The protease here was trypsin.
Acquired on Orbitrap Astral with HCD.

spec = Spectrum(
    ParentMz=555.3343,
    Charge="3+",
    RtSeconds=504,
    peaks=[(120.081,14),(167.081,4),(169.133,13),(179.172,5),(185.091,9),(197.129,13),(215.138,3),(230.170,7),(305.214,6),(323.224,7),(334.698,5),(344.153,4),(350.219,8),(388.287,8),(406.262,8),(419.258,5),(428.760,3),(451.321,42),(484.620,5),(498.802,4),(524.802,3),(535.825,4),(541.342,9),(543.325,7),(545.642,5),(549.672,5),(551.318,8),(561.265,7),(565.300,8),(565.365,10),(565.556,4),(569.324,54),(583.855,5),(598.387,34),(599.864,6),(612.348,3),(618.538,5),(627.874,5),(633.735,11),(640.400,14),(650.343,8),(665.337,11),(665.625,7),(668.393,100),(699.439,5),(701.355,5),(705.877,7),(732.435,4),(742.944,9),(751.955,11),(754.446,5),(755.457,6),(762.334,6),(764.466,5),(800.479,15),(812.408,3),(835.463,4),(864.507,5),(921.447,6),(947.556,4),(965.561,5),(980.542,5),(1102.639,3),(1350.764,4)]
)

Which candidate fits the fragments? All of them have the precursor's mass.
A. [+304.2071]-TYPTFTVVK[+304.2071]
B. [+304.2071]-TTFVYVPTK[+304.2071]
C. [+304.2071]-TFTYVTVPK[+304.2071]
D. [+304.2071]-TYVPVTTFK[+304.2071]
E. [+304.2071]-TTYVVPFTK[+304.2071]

D, which is [+304.2071]-TYVPVTTFK[+304.2071]. Series b and y, matched ions: 3 for A, 2 for B, 2 for C, 11 for D and 5 for E.

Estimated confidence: 99%
Fragment matches:
- 451.321: y1
- 598.387: y2
- 699.439: y3
- 350.219: y3 2+
- 800.479: y4
- 498.802: y6 2+
- 406.262: b1
- 569.324: b2
- 668.393: b3
- 864.507: b5
- 965.561: b6
- 551.318: b2-H2O
- 947.556: b6-H2O
- 640.400: a3
- 169.133: int(VP-CO)
- 197.129: int(VP)
- 120.081: F immonium
- 305.214: whole tag